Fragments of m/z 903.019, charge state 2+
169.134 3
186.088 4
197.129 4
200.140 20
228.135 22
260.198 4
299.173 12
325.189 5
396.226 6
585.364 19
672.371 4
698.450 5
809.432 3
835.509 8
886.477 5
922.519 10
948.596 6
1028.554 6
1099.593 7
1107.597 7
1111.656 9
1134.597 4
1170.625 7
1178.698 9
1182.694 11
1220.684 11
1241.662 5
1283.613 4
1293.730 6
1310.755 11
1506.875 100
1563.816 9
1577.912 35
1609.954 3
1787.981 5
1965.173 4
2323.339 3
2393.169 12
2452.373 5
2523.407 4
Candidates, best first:
1. [Carbamidomethyl]-GLAPVQAYLHIPDIIK	likely
Measured neutral mass: 1804.023 Da
Peak identities: 169.134 (internal PV-CO); 197.129 (internal PV); 200.140 (a2+); 228.135 (b2+); 260.198 (y2+); 299.173 (b3+); 325.189 (internal PVQ); 396.226 (b4+); 585.364 (y5+); 672.371 (internal PVQAYL); 698.450 (y6+); 835.509 (y7+); 948.596 (y8+); 1107.597 (b10+); 1111.656 (y9+); 1182.694 (y10+); 1220.684 (b11+); 1293.730 (y11-NH3+); 1310.755 (y11+); 1506.875 (y13+); 1577.912 (y14+)

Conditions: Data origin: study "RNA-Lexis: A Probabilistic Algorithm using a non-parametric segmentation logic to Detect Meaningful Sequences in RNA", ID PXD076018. Taxonomy: Homo sapiens. Protease: trypsin. Data were collected on Orbitrap Exploris 480. The peak lists were processed by MaxQuant, which moves fragments of known charge to their 1+ m/z.